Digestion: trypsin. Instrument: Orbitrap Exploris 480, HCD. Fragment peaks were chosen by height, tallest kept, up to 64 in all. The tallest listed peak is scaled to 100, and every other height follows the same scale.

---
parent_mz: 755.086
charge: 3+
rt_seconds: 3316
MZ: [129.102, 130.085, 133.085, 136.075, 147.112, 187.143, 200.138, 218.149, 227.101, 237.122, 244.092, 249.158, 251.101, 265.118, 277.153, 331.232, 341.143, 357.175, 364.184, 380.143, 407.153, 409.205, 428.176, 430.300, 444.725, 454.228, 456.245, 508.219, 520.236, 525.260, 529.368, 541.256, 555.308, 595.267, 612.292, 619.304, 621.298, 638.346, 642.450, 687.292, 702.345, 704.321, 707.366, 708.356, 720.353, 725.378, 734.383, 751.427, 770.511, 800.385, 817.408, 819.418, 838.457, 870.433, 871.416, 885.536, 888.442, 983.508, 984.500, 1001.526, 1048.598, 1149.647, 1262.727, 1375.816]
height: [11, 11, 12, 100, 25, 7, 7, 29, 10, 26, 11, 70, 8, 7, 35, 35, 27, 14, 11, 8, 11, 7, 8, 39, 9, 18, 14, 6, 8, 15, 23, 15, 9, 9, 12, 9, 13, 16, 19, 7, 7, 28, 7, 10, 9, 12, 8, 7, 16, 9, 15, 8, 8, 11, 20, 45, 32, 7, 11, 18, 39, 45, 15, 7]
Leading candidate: IYSPENLALLTYDQLVVLAK
Conf.: 0.99
Elemental formula: C106H171N23O31; Bond coverage: 16 of 19; Measured neutral mass: 2262.236 Da; Order taken from the database: I1-Y2, P4-N6
Marked peaks:
m/z 147.112: y1
m/z 218.149: y2
m/z 331.232: y3
m/z 430.300: y4
m/z 529.368: y5
m/z 642.450: y6
m/z 770.511: y7
m/z 885.536: y8
m/z 1048.598: y9
m/z 1149.647: y10
m/z 1262.727: y11
m/z 1375.816: y12
m/z 277.153: b2
m/z 364.184: b3
m/z 704.321: b6
m/z 817.408: b7
m/z 888.442: b8
m/z 1001.526: b9
m/z 129.102: y1-H2O
m/z 130.085: y1-NH3
m/z 200.138: y2-H2O
m/z 687.292: b6-NH3
m/z 800.385: b7-NH3
m/z 870.433: b8-H2O
m/z 871.416: b8-NH3
m/z 983.508: b9-H2O
m/z 984.500: b9-NH3
m/z 249.158: a2
m/z 227.101: PE internal
m/z 237.122: TY-CO internal
m/z 244.092: EN internal
m/z 251.101: YS internal
m/z 265.118: TY internal
m/z 341.143: PEN internal
m/z 357.175: ENL internal
m/z 380.143: TYD internal
m/z 407.153: YDQ internal
m/z 428.176: SPEN internal
m/z 454.228: PENL internal
m/z 456.245: DQLV internal
m/z 520.236: YDQL internal
m/z 525.260: PENLA internal
m/z 638.346: PENLAL internal
m/z 136.075: Imm-Y